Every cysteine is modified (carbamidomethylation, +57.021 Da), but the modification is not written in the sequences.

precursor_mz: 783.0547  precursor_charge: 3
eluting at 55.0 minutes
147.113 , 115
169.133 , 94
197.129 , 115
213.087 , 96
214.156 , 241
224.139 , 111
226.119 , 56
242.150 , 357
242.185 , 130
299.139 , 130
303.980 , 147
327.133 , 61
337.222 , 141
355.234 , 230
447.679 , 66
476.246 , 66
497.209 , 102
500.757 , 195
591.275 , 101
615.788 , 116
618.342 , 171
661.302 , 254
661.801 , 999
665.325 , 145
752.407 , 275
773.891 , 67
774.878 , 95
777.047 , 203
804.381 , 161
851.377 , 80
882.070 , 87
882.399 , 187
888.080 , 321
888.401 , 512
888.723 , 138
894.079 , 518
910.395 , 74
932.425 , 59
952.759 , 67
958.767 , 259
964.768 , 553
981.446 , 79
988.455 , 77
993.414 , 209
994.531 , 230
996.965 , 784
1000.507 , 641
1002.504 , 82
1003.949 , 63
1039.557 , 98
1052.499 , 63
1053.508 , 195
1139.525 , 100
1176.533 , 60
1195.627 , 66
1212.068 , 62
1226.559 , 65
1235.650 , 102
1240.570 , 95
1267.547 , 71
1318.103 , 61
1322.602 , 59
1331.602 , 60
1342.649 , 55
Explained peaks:
  476.246 y4
  591.275 y5 +D
  804.381 y7 +NV
  1000.507 y9 +PV
  500.757 y9(2+)
  1342.649 y12 +ENV
  996.965 y17(2+)
  1053.508 y18(2+) +I
  242.150 b2 +QL
  355.234 b3 +I
  224.139 b2-H2O
  337.222 b3-H2O
  615.788 b10-H2O(2+)
  665.325 b11-H2O(2+)
  214.156 a2
  777.047 precursor-H2O(3+)
Candidate sequences: {"QLIPQQCHENVPVNVDEATR": "90%"}
Modified residues: only the fixed ones | Formula: C98H159N31O34S | Error: +1.5 ppm | Matched intensity: 33% | Bonds covered: 7 of 19 | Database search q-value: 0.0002 | Protein: Ribosomal biosis factor (RBIS, A0ABI0NXN5) | Location: 76-95 | Organism: Bos taurus

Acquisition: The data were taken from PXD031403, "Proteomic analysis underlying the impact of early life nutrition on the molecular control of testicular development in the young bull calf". Derived from Bos taurus. Conditions of this sample: material: testes parenchyma. Proteins were subjected to digestion with trypsin. For these measurements the instrument was Q Exactive and fragmentation was done by HCD.